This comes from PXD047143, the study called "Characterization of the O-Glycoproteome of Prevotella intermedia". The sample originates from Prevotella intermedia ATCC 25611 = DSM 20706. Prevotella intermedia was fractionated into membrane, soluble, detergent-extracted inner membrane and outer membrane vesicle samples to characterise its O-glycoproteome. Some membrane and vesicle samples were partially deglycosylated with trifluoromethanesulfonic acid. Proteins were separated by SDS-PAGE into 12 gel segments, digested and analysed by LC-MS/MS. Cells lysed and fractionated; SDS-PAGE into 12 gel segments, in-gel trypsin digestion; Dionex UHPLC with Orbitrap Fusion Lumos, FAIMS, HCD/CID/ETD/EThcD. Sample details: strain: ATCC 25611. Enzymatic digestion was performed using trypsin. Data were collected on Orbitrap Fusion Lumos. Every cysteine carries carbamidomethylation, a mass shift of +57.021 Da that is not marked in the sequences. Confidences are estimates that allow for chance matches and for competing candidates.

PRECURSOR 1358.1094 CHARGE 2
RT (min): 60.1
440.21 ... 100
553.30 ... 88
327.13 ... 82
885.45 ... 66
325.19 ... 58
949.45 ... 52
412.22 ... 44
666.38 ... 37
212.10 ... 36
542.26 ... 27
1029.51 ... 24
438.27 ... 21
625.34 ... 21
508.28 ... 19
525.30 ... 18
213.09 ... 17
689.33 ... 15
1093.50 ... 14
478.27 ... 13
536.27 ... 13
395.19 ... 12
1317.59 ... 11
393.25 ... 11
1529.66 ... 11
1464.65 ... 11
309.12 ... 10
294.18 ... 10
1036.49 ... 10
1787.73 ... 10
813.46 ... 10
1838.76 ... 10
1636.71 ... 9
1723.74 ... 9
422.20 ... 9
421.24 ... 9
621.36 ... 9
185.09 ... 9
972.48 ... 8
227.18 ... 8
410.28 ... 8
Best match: DPNLLLFDSGDFCQGSPYFTM(+15.99)FK
Confidence: 99%
Mods: oxidation on M21 | Molecular formula: C124H175N27O38S2 | Theoretical neutral mass: 2714.2033 Da | Mass error: +0.4 ppm | Matched intensity: 91% | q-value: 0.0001
Peak identities: 185.09 is a2 | 212.10 is PN internal | 213.09 is b2 | 227.18 is LL internal | 294.18 is y2 | 309.12 is b3-H2O | 325.19 is PNL internal | 327.13 is b3 | 412.22 is a4 | 422.20 is b4-H2O | 438.27 is PNLL internal | 440.21 is b4 | 478.27 is y4-CH4SO | 525.30 is a5 | 536.27 is b5-NH3 | 542.26 is y4 | 553.30 is b5 | 625.34 is y5-CH4SO | 666.38 is b6 | 689.33 is y5 | 813.46 is b7 | 885.45 is y7-CH4SO | 949.45 is y7 | 972.48 is y8-CH4SO | 1029.51 is y9-CH4SO | 1036.49 is y8 | 1093.50 is y9 | 1317.59 is b12-NH3 | 1636.71 is y14-CH4SO | 1723.74 is y15-CH4SO | 1787.73 is y15 | 1838.76 is y16-CH4SO